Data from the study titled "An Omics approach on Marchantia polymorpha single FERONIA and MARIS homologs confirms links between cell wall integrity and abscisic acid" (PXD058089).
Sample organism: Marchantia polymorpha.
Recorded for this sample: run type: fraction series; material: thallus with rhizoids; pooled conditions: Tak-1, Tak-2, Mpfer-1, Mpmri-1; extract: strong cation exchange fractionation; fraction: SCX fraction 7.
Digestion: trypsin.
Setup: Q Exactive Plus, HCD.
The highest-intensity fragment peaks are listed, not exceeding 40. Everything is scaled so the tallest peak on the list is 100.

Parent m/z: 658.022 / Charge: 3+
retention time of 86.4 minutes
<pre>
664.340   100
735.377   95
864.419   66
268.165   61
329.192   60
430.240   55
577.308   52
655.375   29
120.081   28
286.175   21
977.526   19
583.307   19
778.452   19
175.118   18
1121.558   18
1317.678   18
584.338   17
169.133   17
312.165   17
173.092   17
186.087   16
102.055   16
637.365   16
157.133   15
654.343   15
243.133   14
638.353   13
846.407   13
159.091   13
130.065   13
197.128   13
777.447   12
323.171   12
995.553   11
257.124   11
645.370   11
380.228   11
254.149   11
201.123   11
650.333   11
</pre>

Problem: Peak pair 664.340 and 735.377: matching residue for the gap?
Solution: Gap of 71.037 observed, consistent with residue mass 71.037 for alanine (A).

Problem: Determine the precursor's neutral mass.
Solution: 1971.044 Da = 3 × (m/z − 1.00728).

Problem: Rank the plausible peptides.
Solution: ATLINAAPVGSLEASFTPGR - 0.99

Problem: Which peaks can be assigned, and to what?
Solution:
664.340	y6
735.377	y7
864.419	y8
268.165	b3-H2O
329.192	y3
430.240	y4
577.308	y5
655.375	b7
120.081	imm. F
286.175	b3
583.307	internal PVGSLE
175.118	y1
1121.558	y11
1317.678	y13
584.338	b6
169.133	internal PV-CO
312.165	y3-NH3
173.092	b2
186.087	internal NA
102.055	imm. E
637.365	b7-H2O
243.133	internal LE
638.353	b7-NH3
846.407	y8-H2O
197.128	internal PV
995.553	b11
257.124	internal NAA
254.149	internal PVG
201.123	internal SL
650.333	y13-H2O++

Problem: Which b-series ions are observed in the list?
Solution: b2, b3, b6, b7 and b11.